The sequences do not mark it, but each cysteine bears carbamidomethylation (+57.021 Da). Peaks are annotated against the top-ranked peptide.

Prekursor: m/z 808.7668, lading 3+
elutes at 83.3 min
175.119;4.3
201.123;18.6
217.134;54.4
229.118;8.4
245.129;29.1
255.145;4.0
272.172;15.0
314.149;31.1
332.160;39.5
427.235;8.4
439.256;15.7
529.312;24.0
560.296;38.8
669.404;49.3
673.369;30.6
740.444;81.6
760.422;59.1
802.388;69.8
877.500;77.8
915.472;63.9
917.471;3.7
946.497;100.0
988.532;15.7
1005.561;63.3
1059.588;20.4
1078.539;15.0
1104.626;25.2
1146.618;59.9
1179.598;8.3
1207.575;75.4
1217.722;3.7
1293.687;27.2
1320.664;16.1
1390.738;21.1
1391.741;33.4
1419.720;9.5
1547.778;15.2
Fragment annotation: 175.119 is y1; 255.145 is y2-NH3; 272.172 is y2; 439.256 is y8^2; 669.404 is y6; 740.444 is y7; 802.388 is b7; 877.500 is y8; 915.472 is b8; 988.532 is y9-NH3; 1005.561 is y9; 1078.539 is b9; 1104.626 is y10; 1207.575 is b10; 1217.722 is y11; 1320.664 is b11; 1391.741 is a12; 1419.720 is b12; 1547.778 is b13
Peptide call: RGCSVIELYELVQHAGNILPR - firm, 99%
Calculated mass: 2423.2743 Da
Mass error: +1.7 ppm
Share of listed intensity explained: 53%
Cleavages seen: 11 of 20
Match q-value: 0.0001
Residues the ladder does not order: R1-E7, G16-L19

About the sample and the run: Material from Arabidopsis thaliana was analysed. The sample: strain: Col-0; material: roots; treatment: naphthyl acetic acid; dose: 5 µM; time: 3 days after treatment (17 days growth); medium: 0.3x Murashige and Skoog, 1% sucrose, liquid; extract: anti-GFP co-immunoprecipitation of crosslinked microsomes. The enzyme used for digestion was trypsin. Spectra from Q Exactive.